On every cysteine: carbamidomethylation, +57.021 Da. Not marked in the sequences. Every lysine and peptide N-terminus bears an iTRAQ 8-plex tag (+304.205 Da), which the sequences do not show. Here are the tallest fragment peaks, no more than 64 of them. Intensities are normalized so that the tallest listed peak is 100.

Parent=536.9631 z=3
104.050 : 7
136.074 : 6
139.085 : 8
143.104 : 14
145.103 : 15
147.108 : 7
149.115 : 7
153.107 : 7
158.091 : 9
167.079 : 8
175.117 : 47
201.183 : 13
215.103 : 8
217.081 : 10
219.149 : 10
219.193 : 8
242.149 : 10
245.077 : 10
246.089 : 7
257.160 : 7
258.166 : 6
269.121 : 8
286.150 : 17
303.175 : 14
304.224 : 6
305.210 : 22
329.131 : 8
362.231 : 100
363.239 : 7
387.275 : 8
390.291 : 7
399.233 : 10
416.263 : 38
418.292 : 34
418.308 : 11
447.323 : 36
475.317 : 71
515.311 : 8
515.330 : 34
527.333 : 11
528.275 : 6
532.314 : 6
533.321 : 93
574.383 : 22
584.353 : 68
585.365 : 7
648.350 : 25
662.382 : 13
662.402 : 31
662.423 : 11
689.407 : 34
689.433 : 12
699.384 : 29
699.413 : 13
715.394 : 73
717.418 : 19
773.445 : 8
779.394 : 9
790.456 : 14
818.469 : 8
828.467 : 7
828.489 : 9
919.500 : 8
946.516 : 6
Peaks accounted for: y(1) +R at 175.117, y(3) +IV at 387.275, y(6) +GGM[Oxidation] at 648.350, y(7) +M at 779.394, b(1) +I at 418.292, b(2) +D at 533.321, b(4) +PS at 717.418, y(1)-NH3 at 158.091, y(2)-NH3 at 257.160, y(5)-CH4SO at 527.333, y(6)-CH4SO at 584.353, y(7)-CH4SO at 715.394, b(2)-H2O at 515.311, b(4)-H2O at 699.384, internal MGG at 246.089, immonium M at 104.050
Likeliest peptide: IDPSIMGGM[Oxidation]IVR - 95%
Modifications: oxidation on M9 | Formula: C62[13C]7H121N18[15N]O20S2 | Calculated monoisotopic mass: 1607.8682 Da | Intensity explained: 38% | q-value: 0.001 | Observed mass: 1607.867 Da

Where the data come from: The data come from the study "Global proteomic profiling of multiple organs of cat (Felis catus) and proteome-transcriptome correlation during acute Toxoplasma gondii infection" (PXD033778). Sample species: Felis catus. Experimental condition: time: 7 days post-infection. Proteins were subjected to digestion with trypsin. Run on TripleTOF 5600.